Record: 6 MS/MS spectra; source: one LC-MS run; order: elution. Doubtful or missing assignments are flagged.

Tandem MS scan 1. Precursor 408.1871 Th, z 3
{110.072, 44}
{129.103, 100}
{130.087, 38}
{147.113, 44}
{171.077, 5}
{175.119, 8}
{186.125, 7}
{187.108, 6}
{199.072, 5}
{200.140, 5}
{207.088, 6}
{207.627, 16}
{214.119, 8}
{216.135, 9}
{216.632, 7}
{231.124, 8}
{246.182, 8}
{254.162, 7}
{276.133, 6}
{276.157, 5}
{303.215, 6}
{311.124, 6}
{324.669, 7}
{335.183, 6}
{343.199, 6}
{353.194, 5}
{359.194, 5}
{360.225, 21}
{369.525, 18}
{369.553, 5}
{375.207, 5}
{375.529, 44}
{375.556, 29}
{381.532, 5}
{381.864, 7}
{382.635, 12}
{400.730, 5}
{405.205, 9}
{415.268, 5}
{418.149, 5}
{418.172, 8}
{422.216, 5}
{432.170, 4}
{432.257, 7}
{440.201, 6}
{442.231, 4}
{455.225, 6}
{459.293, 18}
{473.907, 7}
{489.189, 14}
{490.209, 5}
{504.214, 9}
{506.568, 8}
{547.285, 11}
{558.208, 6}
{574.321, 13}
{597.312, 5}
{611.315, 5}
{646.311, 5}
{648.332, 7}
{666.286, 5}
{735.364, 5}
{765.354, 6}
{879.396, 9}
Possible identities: {"SKHS[Phospho]EDVNVK": "confident"}
Protein's organism: Homo sapiens; Precursor neutral mass: 1221.539 Da; Order taken from the database: S1-K2, S4-E5
Interpreted peaks:
{110.072, 44} H immonium
{129.103, 100} y1-H2O
{130.087, 38} y1-NH3
{147.113, 44} y1
{171.077, 5} ?
{175.119, 8} ?
{186.125, 7} int VN-CO
{187.108, 6} ?
{199.072, 5} ?
{200.140, 5} ?
{207.088, 6} ?
{207.627, 16} ?
{214.119, 8} int VN
{216.135, 9} b2
{216.632, 7} ?
{231.124, 8} ?
{246.182, 8} y2
{254.162, 7} ?
{276.133, 6} b5-H3PO4^2+
{276.157, 5} ?
{303.215, 6} ?
{311.124, 6} ?
{324.669, 7} ?
{335.183, 6} b3-H2O
{343.199, 6} y3-NH3
{353.194, 5} b3
{359.194, 5} ?
{360.225, 21} y3
{369.525, 18} ?
{369.553, 5} ?
{375.207, 5} ?
{375.529, 44} parent-H3PO4^3+
{375.556, 29} ?
{381.532, 5} ?
{381.864, 7} ?
{382.635, 12} b6^2+
{400.730, 5} ?
{405.205, 9} ?
{415.268, 5} ?
{418.149, 5} ?
{418.172, 8} ?
{422.216, 5} b4-H3PO4
{432.170, 4} b7^2+
{432.257, 7} ?
{440.201, 6} b8-H3PO4^2+
{442.231, 4} ?
{455.225, 6} y8-H3PO4^2+
{459.293, 18} y4
{473.907, 7} ?
{489.189, 14} b8^2+
{490.209, 5} ?
{504.214, 9} y8^2+
{506.568, 8} ?
{547.285, 11} ?
{558.208, 6} ?
{574.321, 13} y5
{597.312, 5} ?
{611.315, 5} ?
{646.311, 5} ?
{648.332, 7} ?
{666.286, 5} b6-H3PO4
{735.364, 5} ?
{765.354, 6} b7-H3PO4
{879.396, 9} b8-H3PO4

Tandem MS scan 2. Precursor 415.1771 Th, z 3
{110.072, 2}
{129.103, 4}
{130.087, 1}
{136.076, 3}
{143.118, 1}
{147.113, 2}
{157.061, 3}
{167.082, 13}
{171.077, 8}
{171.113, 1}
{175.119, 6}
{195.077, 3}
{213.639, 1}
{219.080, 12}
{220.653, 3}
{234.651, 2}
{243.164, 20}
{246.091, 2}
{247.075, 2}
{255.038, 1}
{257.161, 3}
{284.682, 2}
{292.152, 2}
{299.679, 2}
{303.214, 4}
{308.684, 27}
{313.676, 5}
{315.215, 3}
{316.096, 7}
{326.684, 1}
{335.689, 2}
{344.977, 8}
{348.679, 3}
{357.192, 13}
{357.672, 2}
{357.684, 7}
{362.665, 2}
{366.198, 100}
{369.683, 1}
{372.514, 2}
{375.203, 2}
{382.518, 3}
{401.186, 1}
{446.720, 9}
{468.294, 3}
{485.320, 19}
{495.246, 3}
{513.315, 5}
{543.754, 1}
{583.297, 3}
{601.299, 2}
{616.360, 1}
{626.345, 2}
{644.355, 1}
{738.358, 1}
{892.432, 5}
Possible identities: {"SS[Phospho]PPGHYYQK": "likely", "S[Phospho]SPPGHYYQK": "unlikely"}
The peaks do not settle the modification site.
Protein's organism: Homo sapiens; Precursor neutral mass: 1242.509 Da
Interpreted peaks under the best match:
{110.072, 2} H immonium
{129.103, 4} y1-H2O
{130.087, 1} y1-NH3
{136.076, 3} Y immonium
{143.118, 1} ?
{147.113, 2} y1
{157.061, 3} b2-H3PO4
{167.082, 13} ?
{171.077, 8} ?
{171.113, 1} ?
{175.119, 6} ?
{195.077, 3} ?
{213.639, 1} ?
{219.080, 12} ?
{220.653, 3} ?
{234.651, 2} ?
{243.164, 20} ?
{246.091, 2} ?
{247.075, 2} ?
{255.038, 1} b2
{257.161, 3} y2-H2O
{284.682, 2} ?
{292.152, 2} ?
{299.679, 2} ?
{303.214, 4} ?
{308.684, 27} ?
{313.676, 5} ?
{315.215, 3} ?
{316.096, 7} ?
{326.684, 1} ?
{335.689, 2} ?
{344.977, 8} ?
{348.679, 3} ?
{357.192, 13} ?
{357.672, 2} ?
{357.684, 7} ?
{362.665, 2} ?
{366.198, 100} ?
{369.683, 1} y5^2+
{372.514, 2} ?
{375.203, 2} ?
{382.518, 3} parent-H3PO4^3+
{401.186, 1} ?
{446.720, 9} y7^2+
{468.294, 3} ?
{485.320, 19} ?
{495.246, 3} y8^2+
{513.315, 5} ?
{543.754, 1} ?
{583.297, 3} ?
{601.299, 2} y4
{616.360, 1} ?
{626.345, 2} ?
{644.355, 1} ?
{738.358, 1} y5
{892.432, 5} y7

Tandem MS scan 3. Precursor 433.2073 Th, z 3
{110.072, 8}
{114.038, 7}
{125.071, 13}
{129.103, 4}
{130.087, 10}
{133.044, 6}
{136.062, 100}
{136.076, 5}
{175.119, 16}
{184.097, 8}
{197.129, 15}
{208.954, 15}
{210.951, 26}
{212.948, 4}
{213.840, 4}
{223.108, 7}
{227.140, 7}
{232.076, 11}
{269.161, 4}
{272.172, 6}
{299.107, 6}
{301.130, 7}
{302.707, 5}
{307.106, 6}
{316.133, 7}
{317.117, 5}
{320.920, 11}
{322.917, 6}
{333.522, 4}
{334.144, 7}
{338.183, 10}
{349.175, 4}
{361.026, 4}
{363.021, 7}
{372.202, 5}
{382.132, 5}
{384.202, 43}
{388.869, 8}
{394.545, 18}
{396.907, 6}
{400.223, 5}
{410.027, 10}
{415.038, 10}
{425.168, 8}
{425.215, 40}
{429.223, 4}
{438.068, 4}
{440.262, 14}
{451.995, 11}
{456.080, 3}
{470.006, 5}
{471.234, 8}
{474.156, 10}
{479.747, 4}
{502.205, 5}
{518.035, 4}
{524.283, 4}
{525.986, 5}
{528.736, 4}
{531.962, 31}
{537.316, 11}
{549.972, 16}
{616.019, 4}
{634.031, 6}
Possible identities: {"QLTNHS[Phospho]PPAPR": "probable"}
Protein's organism: Homo sapiens; Precursor neutral mass: 1296.600 Da; Order taken from the database: Q1-L2, T3-S6, P8-A9
Interpreted peaks:
{110.072, 8} H immonium
{114.038, 7} ?
{125.071, 13} ?
{129.103, 4} ?
{130.087, 10} ?
{133.044, 6} ?
{136.062, 100} ?
{136.076, 5} ?
{175.119, 16} y1
{184.097, 8} ?
{197.129, 15} ?
{208.954, 15} ?
{210.951, 26} ?
{212.948, 4} ?
{213.840, 4} ?
{223.108, 7} ?
{227.140, 7} ?
{232.076, 11} ?
{269.161, 4} y5^2+
{272.172, 6} y2
{299.107, 6} ?
{301.130, 7} ?
{302.707, 5} ?
{307.106, 6} ?
{316.133, 7} ?
{317.117, 5} ?
{320.920, 11} ?
{322.917, 6} ?
{333.522, 4} ?
{334.144, 7} ?
{338.183, 10} ?
{349.175, 4} ?
{361.026, 4} ?
{363.021, 7} ?
{372.202, 5} y7-H3PO4^2+
{382.132, 5} ?
{384.202, 43} ?
{388.869, 8} ?
{394.545, 18} ?
{396.907, 6} ?
{400.223, 5} ?
{410.027, 10} ?
{415.038, 10} ?
{425.168, 8} ?
{425.215, 40} ?
{429.223, 4} ?
{438.068, 4} ?
{440.262, 14} y4
{451.995, 11} ?
{456.080, 3} ?
{470.006, 5} ?
{471.234, 8} ?
{474.156, 10} ?
{479.747, 4} y9-H3PO4^2+
{502.205, 5} ?
{518.035, 4} ?
{524.283, 4} ?
{525.986, 5} ?
{528.736, 4} y9^2+
{531.962, 31} ?
{537.316, 11} y5
{549.972, 16} ?
{616.019, 4} ?
{634.031, 6} ?

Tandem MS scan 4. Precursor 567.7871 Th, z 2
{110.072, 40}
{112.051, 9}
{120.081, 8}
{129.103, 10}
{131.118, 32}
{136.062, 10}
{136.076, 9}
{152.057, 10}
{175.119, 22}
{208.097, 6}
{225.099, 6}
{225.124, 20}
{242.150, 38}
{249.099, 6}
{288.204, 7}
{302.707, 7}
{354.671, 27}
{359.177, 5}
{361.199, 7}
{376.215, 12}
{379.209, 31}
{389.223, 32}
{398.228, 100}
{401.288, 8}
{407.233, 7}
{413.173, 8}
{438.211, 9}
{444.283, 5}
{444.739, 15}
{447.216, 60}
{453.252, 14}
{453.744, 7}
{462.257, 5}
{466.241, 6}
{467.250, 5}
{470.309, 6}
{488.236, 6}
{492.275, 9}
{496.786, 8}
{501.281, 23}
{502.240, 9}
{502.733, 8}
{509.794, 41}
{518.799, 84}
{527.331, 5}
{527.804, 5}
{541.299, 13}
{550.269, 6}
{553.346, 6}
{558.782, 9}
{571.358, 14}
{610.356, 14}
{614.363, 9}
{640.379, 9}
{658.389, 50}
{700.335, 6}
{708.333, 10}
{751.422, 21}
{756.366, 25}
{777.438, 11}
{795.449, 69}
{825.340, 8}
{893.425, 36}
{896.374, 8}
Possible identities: {"LQHSTS[Phospho]ILR": "probable", "LQHST[Phospho]SILR": "unlikely"}
The peaks do not settle the modification site.
Protein's organism: Homo sapiens; Precursor neutral mass: 1133.560 Da; Order taken from the database: L1-Q2, T5-S6
Interpreted peaks under the best match:
{110.072, 40} H immonium
{112.051, 9} ?
{120.081, 8} ?
{129.103, 10} ?
{131.118, 32} ?
{136.062, 10} ?
{136.076, 9} ?
{152.057, 10} ?
{175.119, 22} y1
{208.097, 6} ?
{225.099, 6} int HS
{225.124, 20} b2-NH3
{242.150, 38} b2
{249.099, 6} ?
{288.204, 7} y2
{302.707, 7} ?
{354.671, 27} ?
{359.177, 5} ?
{361.199, 7} b3-H2O
{376.215, 12} ?
{379.209, 31} b3
{389.223, 32} ?
{398.228, 100} y7-H3PO4^2+
{401.288, 8} y3
{407.233, 7} ?
{413.173, 8} ?
{438.211, 9} y7-H2O^2+
{444.283, 5} ?
{444.739, 15} ?
{447.216, 60} y7^2+
{453.252, 14} ?
{453.744, 7} ?
{462.257, 5} y8-H3PO4^2+
{466.241, 6} b4
{467.250, 5} ?
{470.309, 6} y4-H3PO4
{488.236, 6} ?
{492.275, 9} ?
{496.786, 8} ?
{501.281, 23} ?
{502.240, 9} y8-H2O^2+
{502.733, 8} y8-NH3^2+
{509.794, 41} ?
{518.799, 84} parent-H3PO4^2+
{527.331, 5} ?
{527.804, 5} ?
{541.299, 13} ?
{550.269, 6} ?
{553.346, 6} ?
{558.782, 9} parent-H2O^2+
{571.358, 14} y5-H3PO4
{610.356, 14} ?
{614.363, 9} ?
{640.379, 9} ?
{658.389, 50} y6-H3PO4
{700.335, 6} ?
{708.333, 10} ?
{751.422, 21} ?
{756.366, 25} y6
{777.438, 11} ?
{795.449, 69} y7-H3PO4
{825.340, 8} ?
{893.425, 36} y7
{896.374, 8} ?

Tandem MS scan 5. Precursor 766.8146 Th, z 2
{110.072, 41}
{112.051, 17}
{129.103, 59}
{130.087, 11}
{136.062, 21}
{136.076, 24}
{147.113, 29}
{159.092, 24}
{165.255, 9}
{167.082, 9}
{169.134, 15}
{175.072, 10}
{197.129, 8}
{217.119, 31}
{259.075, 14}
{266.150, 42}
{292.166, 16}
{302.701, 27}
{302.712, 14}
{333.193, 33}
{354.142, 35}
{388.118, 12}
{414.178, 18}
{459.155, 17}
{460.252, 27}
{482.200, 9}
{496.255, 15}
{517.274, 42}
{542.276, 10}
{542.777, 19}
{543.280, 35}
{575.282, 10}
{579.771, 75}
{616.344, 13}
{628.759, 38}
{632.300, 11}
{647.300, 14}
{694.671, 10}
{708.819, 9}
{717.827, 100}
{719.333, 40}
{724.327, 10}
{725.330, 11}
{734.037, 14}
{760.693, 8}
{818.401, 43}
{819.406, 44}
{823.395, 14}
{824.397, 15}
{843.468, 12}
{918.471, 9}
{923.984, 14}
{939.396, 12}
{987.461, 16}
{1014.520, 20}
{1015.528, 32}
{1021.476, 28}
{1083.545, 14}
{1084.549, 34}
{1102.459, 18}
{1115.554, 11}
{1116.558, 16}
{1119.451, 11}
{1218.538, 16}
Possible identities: {"FEHGGQDS[Phospho]VYWK": "probable"}
Protein's organism: Homo sapiens; Precursor neutral mass: 1531.615 Da; Order taken from the database: F1-E2, G4-V9
Interpreted peaks:
{110.072, 41} H immonium
{112.051, 17} ?
{129.103, 59} y1-H2O
{130.087, 11} y1-NH3
{136.062, 21} ?
{136.076, 24} Y immonium
{147.113, 29} y1
{159.092, 24} W immonium
{165.255, 9} ?
{167.082, 9} ?
{169.134, 15} ?
{175.072, 10} ?
{197.129, 8} ?
{217.119, 31} ?
{259.075, 14} ?
{266.150, 42} ?
{292.166, 16} ?
{302.701, 27} ?
{302.712, 14} ?
{333.193, 33} y2
{354.142, 35} ?
{388.118, 12} ?
{414.178, 18} b3
{459.155, 17} ?
{460.252, 27} ?
{482.200, 9} ?
{496.255, 15} y3
{517.274, 42} ?
{542.276, 10} ?
{542.777, 19} ?
{543.280, 35} ?
{575.282, 10} ?
{579.771, 75} y10-H3PO4^2+
{616.344, 13} ?
{628.759, 38} y10^2+
{632.300, 11} ?
{647.300, 14} ?
{694.671, 10} ?
{708.819, 9} ?
{717.827, 100} parent-H3PO4^2+
{719.333, 40} ?
{724.327, 10} ?
{725.330, 11} ?
{734.037, 14} ?
{760.693, 8} ?
{818.401, 43} ?
{819.406, 44} ?
{823.395, 14} ?
{824.397, 15} ?
{843.468, 12} ?
{918.471, 9} ?
{923.984, 14} ?
{939.396, 12} b9-H3PO4
{987.461, 16} ?
{1014.520, 20} ?
{1015.528, 32} ?
{1021.476, 28} y9-H3PO4
{1083.545, 14} ?
{1084.549, 34} ?
{1102.459, 18} b10-H3PO4
{1115.554, 11} ?
{1116.558, 16} ?
{1119.451, 11} y9
{1218.538, 16} ?

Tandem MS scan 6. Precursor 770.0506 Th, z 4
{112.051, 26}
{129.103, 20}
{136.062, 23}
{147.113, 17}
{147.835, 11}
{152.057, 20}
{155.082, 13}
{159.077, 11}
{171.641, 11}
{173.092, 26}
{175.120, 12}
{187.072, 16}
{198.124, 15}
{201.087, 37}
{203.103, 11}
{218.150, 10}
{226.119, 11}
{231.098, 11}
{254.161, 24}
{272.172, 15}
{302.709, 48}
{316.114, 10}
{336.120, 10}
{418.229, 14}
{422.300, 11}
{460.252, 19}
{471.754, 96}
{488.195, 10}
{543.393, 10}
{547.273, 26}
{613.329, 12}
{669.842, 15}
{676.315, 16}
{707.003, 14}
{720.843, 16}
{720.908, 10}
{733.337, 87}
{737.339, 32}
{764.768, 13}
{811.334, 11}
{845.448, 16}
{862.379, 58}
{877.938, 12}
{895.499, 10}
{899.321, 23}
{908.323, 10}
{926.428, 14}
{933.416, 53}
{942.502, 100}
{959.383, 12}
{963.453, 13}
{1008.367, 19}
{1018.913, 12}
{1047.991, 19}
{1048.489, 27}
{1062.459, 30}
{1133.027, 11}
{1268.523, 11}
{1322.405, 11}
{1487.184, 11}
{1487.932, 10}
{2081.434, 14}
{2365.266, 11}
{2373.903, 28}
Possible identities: {"EGSS[Phospho]EKEEGEQEEGETEAEAEGEEAEAK": "possible", "EGS[Phospho]SEKEEGEQEEGETEAEAEGEEAEAK": "possible"}
The peaks do not settle the modification site.
Protein's organism: Homo sapiens; Precursor neutral mass: 3076.173 Da
Interpreted peaks under the best match:
{112.051, 26} ?
{129.103, 20} y1-H2O
{136.062, 23} ?
{147.113, 17} y1
{147.835, 11} ?
{152.057, 20} ?
{155.082, 13} ?
{159.077, 11} a2
{171.641, 11} ?
{173.092, 26} ?
{175.120, 12} ?
{187.072, 16} b2
{198.124, 15} ?
{201.087, 37} ?
{203.103, 11} ?
{218.150, 10} y2
{226.119, 11} ?
{231.098, 11} ?
{254.161, 24} ?
{272.172, 15} ?
{302.709, 48} ?
{316.114, 10} int EEG
{336.120, 10} ?
{418.229, 14} y4
{422.300, 11} ?
{460.252, 19} ?
{471.754, 96} ?
{488.195, 10} ?
{543.393, 10} ?
{547.273, 26} y5
{613.329, 12} ?
{669.842, 15} ?
{676.315, 16} y6
{707.003, 14} ?
{720.843, 16} ?
{720.908, 10} ?
{733.337, 87} y7
{737.339, 32} ?
{764.768, 13} b13^2+
{811.334, 11} ?
{845.448, 16} ?
{862.379, 58} y8
{877.938, 12} ?
{895.499, 10} ?
{899.321, 23} b16-H2O^2+
{908.323, 10} b16^2+
{926.428, 14} ?
{933.416, 53} y9
{942.502, 100} ?
{959.383, 12} b18-H3PO4^2+
{963.453, 13} ?
{1008.367, 19} b18^2+
{1018.913, 12} ?
{1047.991, 19} ?
{1048.489, 27} ?
{1062.459, 30} y10
{1133.027, 11} ?
{1268.523, 11} ?
{1322.405, 11} ?
{1487.184, 11} ?
{1487.932, 10} ?
{2081.434, 14} ?
{2365.266, 11} ?
{2373.903, 28} ?

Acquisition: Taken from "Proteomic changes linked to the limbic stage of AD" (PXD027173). Derived from Homo sapiens. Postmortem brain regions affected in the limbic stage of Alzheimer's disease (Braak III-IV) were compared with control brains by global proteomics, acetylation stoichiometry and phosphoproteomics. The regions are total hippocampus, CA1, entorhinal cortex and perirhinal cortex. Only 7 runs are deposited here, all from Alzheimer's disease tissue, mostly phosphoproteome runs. Sample conditions: material: brain tissue, hippocampal formation; clinical group: Alzheimer's disease (Braak stage III-IV); extract: Fe(III)-IMAC phosphopeptide enrichment. Protease used: trypsin. Fragmentation by HCD; spectra measured on Q Exactive HF.